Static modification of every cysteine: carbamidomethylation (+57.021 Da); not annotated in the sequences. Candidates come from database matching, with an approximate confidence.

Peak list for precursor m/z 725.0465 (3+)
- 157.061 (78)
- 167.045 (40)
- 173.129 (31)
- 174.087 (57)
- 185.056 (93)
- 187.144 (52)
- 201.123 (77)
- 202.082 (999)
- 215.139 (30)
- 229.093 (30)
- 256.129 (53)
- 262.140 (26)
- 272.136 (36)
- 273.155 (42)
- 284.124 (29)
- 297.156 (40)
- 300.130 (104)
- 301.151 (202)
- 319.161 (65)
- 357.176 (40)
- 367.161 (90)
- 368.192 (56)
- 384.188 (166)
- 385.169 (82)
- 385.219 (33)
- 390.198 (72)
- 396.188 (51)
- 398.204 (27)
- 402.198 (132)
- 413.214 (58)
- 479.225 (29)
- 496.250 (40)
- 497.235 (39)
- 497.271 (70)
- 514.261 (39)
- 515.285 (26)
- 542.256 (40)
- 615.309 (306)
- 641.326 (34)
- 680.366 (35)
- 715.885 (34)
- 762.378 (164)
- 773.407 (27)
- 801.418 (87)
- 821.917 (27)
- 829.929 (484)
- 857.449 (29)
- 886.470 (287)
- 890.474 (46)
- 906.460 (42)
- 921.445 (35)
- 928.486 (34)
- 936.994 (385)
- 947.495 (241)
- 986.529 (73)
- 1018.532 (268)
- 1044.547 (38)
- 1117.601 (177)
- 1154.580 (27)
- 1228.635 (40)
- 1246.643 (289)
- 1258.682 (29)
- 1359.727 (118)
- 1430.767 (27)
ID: SNVTLGGNAIEVAGKFPQAGDK
Confidence: firm
Chemical formula: C94H153N27O32
Monoisotopic mass: 2172.1175 Da
Error: +0.1 ppm
Cleavages seen: 17 of 21
Taxon: Cupriavidus necator
Measured neutral mass: 2172.118 Da
Fragment assignments:
- 173.129: internal VT-CO
- 174.087: a2
- 185.056: b2-NH3
- 187.144: internal TL-CO
- 201.123: internal VT
- 202.082: b2
- 215.139: internal TL
- 229.093: internal GGN
- 262.140: y2
- 273.155: a3
- 284.124: b3-NH3
- 297.156: internal PQA
- 300.130: internal GGNA
- 301.151: b3
- 319.161: y3
- 357.176: internal EVAG
- 384.188: b4-H2O
- 385.169: b4-NH3
- 390.198: y4
- 402.198: b4
- 497.271: b5-H2O
- 515.285: b5
- 615.309: y6
- 680.366: y13^2
- 715.885: y14^2
- 762.378: y7
- 801.418: y16^2
- 829.929: y17^2
- 886.470: y18^2
- 890.474: y8
- 928.486: y19-NH3^2
- 936.994: y19^2
- 947.495: y9
- 986.529: y20^2
- 1018.532: y10
- 1117.601: y11
- 1228.635: y12-H2O
- 1246.643: y12
- 1359.727: y13
- 1430.767: y14

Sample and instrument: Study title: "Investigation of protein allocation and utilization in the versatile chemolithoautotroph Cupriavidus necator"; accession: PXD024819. The origin of the sample is Cupriavidus necator H16. Sample details: strain: H16 (DSM 428); genome: GCA_000009285.2; material: whole cells; setting: chemostat steady state; medium: minimal medium, ammonium limitation (fructose carbon source); dilution rate: 0.20 per hour. The digest was prepared with trypsin. Instrument and fragmentation method: Q Exactive HF, HCD.